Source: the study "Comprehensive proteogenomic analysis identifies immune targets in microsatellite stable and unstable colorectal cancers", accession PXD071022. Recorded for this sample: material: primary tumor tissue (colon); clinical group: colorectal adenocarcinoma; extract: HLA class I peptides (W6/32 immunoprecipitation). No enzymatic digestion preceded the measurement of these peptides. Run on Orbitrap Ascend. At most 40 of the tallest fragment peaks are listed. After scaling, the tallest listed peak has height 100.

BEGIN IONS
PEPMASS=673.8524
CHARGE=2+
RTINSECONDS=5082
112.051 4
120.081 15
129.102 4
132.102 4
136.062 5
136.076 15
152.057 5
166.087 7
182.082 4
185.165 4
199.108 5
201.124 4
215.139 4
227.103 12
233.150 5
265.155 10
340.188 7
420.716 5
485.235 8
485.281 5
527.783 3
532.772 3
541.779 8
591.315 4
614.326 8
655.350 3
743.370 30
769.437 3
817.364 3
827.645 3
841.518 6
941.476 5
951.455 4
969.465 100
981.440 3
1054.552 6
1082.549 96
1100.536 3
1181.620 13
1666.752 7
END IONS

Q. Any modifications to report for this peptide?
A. No modification to report.

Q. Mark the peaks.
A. 166.087 y1 +F; 265.155 y2 +V; 485.281 b4; 614.326 b5 +E; 743.370 b6 +E; 420.716 b7 2+ +P; 969.465 b8 +E; 485.235 b8 2+; 1082.549 b9 +L; 541.779 b9 2+; 1181.620 b10 +V; 591.315 b10 2+; 951.455 b8-H2O; 532.772 b9-H2O 2+; 941.476 a8; 1054.552 a9; 199.108 int EP-CO; 227.103 int EP; 340.188 int PEL; 120.081 imm(F)

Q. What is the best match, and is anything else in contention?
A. TRVQEEPELVF
How sure: secure
Could also be: none

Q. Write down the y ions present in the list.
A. y1 and y2.